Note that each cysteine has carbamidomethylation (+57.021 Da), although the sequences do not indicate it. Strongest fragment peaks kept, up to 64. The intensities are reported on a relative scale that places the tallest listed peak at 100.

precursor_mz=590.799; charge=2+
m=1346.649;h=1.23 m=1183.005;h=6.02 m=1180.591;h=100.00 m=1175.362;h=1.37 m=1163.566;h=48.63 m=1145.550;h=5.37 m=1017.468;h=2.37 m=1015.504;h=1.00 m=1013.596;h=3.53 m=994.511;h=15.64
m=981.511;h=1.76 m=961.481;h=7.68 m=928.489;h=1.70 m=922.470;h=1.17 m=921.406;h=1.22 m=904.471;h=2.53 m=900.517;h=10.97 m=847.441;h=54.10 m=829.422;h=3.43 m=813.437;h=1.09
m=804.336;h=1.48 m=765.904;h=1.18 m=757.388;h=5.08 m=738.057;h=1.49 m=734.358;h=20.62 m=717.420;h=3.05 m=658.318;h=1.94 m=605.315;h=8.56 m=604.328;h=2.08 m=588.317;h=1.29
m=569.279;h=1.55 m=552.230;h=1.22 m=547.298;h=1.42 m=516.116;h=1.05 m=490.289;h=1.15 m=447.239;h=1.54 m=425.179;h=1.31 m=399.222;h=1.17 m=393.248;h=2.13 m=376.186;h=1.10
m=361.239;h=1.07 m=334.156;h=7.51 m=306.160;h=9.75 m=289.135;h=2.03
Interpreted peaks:
- a2+, 306.160
- b2+, 334.156
- b3+, 447.239
- y3+, 490.289
- y4+, 605.315
- y5+, 734.358
- y6+, 847.441
- y7+, 994.511
- b7-NH3+, 1017.468
- p+, 1180.591
Top candidate: WFLEDEK(hib)K
Estimated probability: 0.85
Alternative assignments: WFLEDEKK(hib), probability 0.05
Positional isomers that this scan does not fully resolve.
Molecular formula: C56H81N11O17
Explained intensity: 63%
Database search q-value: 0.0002

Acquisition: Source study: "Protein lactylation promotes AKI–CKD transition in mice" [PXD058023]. Species: Mus musculus. Proteins were proteolysed with trypsin. Acquisition was done on timsTOF Pro. These are deconvoluted peaks, so an ion of higher charge, the precursor included, can appear at its 1+ m/z.